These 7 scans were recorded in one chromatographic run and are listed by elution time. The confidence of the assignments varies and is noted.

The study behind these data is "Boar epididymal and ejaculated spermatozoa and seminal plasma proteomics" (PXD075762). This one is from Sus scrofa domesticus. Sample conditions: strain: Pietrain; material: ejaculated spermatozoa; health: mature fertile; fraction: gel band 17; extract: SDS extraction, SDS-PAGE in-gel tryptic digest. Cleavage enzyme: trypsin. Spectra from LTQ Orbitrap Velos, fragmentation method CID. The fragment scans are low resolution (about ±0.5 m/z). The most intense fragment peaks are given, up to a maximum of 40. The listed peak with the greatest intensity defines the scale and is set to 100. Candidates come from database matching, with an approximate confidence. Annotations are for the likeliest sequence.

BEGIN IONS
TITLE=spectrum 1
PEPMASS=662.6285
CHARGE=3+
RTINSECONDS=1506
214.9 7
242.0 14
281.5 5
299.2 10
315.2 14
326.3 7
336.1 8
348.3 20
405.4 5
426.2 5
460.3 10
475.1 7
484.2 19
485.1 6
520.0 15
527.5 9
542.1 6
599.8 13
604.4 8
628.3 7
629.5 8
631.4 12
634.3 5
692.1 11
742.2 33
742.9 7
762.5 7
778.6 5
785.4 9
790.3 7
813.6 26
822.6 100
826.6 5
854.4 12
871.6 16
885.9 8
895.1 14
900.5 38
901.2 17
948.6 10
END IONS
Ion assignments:
348.3	y_5^2
520.0	y_8^2 +SQQ
692.1	y_11^2 +TQN[Deamidated]
742.2	y_12^2 +T
822.6	y_13^2 +C[Carbamidomethyl]
900.5	y_15^2 +GV
604.4	b_6
948.6	b_9 +TQN[Deamidated]
315.2	a_4
Best candidate: GEGVC[Carbamidomethyl]TTQN[Deamidated]SQQC[Carbamidomethyl]M[Oxidation]LKK (uncertain, 50%); or GEGVC[Carbamidomethyl]TTQ[Deamidated]NSQQC[Carbamidomethyl]M[Oxidation]LKK (outside chance, 15%); or GEGVC[Carbamidomethyl]TTQNSQQ[Deamidated]C[Carbamidomethyl]M[Oxidation]LKK (outside chance, 15%); or GEGVC[Carbamidomethyl]TTQNSQ[Deamidated]QC[Carbamidomethyl]M[Oxidation]LKK (outside chance, 10%)
Precursor neutral mass: 1984.864 Da

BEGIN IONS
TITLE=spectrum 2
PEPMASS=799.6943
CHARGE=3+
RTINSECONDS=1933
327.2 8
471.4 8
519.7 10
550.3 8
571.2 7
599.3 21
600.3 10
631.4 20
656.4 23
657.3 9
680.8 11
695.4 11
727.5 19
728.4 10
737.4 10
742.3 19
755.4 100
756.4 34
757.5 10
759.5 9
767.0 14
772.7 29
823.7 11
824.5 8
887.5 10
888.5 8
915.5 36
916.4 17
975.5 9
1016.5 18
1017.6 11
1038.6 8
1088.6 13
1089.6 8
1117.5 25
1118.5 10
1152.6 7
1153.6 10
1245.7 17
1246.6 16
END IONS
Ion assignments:
695.4	y_5
1038.6	y_8 +SQQ
1152.6	y_9 +N
742.3	y_12^2 +TTQ
599.3	b_5
656.4	b_6 +G
755.4	b_7 +V
915.5	b_8 +C[Carbamidomethyl]
1016.5	b_9 +T
1117.5	b_10 +T
1245.7	b_11 +Q
737.4	b_7-H2O
550.3	b_10-H2O^2
887.5	a_8
600.3	b_5 13C
657.3	b_6 13C
756.4	b_7 13C
916.4	b_8 13C
1017.6	b_9 13C
1118.5	b_10 13C
1246.6	b_11 13C
Best candidate: C[Pyro-carbamidomethyl]LRGEGVC[Carbamidomethyl]TTQNSQQC[Carbamidomethyl]M[Oxidation]LKK (favoured, 70%)
Precursor neutral mass: 2396.061 Da

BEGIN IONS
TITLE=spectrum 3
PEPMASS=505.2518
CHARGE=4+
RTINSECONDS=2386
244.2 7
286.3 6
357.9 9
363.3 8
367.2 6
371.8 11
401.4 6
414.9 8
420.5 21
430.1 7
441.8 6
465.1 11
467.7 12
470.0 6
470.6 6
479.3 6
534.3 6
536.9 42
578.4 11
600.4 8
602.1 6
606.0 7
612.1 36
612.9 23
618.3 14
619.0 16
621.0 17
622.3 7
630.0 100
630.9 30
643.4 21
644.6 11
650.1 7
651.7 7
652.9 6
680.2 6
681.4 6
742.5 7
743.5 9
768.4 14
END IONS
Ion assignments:
536.9	y_9^2
630.0	y_10^2 +W
420.5	y_10^3
578.4	y_14^3
612.1	y_15^3 +T
286.3	b_3 +ALT
621.0	y_10-H2O^2
743.5	b_7-NH3
Best candidate: ALTTNC[Carbamidomethyl]VWTIEM[Dioxidation]KPGHK (outside chance, 25%); or ALTTNC[Carbamidomethyl]VW[Dioxidation]TIEMKPGHK (outside chance, 10%)
Precursor neutral mass: 2016.978 Da

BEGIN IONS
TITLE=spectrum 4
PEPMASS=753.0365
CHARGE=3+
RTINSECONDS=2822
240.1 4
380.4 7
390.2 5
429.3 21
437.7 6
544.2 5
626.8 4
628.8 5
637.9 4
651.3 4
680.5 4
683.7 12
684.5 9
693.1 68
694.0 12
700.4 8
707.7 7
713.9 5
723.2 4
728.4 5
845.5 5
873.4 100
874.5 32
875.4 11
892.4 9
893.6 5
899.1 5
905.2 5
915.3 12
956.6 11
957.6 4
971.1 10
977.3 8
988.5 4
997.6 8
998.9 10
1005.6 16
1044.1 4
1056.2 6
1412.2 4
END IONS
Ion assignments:
429.3	y_4
544.2	y_5 +D
892.4	y_8 +FNS
1005.6	y_9 +I
693.1	y_13^2
390.2	b_4
873.4	b_8
626.8	b_12^2
683.7	b_13^2 +I
915.3	b_17^2
1056.2	b_20^2 +GPQ
728.4	y_7-NH3
988.5	y_9-NH3
845.5	a_8
874.5	b_8 13C
893.6	y_8 13C
Best candidate: [Formyl]-SC[Carbamidomethyl]GGVLRDPPGKIFNSDGPQK (outside chance, 30%)
Precursor neutral mass: 2256.088 Da

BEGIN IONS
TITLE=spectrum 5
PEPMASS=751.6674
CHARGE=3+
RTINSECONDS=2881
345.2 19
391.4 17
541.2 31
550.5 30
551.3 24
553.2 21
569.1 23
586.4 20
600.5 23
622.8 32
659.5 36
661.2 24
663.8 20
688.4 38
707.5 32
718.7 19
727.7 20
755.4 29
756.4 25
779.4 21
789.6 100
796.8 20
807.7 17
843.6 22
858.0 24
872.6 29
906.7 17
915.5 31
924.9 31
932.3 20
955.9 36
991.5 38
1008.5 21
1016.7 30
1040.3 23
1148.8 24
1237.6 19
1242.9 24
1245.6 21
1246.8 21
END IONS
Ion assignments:
391.4	y_3 +MLK
1008.5	y_8
569.1	y_9^2 +Q
1237.6	y_10 +T
755.4	b_7
915.5	b_8 +C[Carbamidomethyl]
1245.6	b_11 +TTQ
932.3	b_16^2
789.6	y_6-H2O
991.5	y_8-NH3
550.5	b_10-H2O^2
Best candidate: C[Pyro-carbamidomethyl]LRGEGVC[Carbamidomethyl]TTQNSQQC[Carbamidomethyl]MLK (outside chance, 35%)
Precursor neutral mass: 2251.980 Da

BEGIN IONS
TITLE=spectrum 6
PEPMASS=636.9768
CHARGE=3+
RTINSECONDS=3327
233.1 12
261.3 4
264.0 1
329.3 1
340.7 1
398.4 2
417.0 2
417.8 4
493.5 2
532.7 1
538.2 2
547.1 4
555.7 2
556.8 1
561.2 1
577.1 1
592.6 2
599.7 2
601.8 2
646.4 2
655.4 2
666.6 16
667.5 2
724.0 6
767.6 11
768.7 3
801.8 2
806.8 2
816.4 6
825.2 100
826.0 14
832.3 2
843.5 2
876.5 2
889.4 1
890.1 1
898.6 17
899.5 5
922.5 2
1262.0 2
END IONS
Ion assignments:
646.4	y_5
666.6	y_11^2
724.0	y_12^2 +D
767.6	y_13^2 +S
825.2	y_14^2 +N[Deamidated]
898.6	y_15^2 +F
599.7	y_15^3
261.3	b_2 +IF
843.5	b_8-NH3
233.1	a_2
Best candidate: IFN[Deamidated]SDGPQKDC[Carbamidomethyl]VWTIK (favoured, 70%); or IFNSDGPQ[Deamidated]KDC[Carbamidomethyl]VWTIK (outside chance, 25%)
Precursor neutral mass: 1907.909 Da

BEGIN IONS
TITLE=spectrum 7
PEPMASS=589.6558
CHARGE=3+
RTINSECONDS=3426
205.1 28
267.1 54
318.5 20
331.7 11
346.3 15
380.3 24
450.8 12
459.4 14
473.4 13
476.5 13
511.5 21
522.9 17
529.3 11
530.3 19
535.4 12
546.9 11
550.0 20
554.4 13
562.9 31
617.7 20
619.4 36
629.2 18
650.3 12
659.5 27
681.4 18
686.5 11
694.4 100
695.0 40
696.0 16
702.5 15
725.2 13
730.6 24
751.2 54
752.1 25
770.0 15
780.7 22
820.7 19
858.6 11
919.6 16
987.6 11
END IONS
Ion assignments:
346.3	y_3 +KAK
459.4	y_4 +L
530.3	y_5 +A
659.5	y_6 +E
730.6	y_7 +A
858.6	y_8 +Q
987.6	y_9 +E
617.7	y_11^2 +FV
694.4	y_13^2 +PG
751.2	y_14^2 +L
267.1	b_2 +[Formyl]-TH
380.3	b_3 +L
681.4	b_6 +PGF
619.4	b_11^2
702.5	b_13-H2O^2
Best candidate: [Formyl]-THLPGFVEQAEALKAK (favoured, 80%); or T[Formyl]HLPGFVEQAEALKAK (outside chance, 5%)
Precursor neutral mass: 1765.946 Da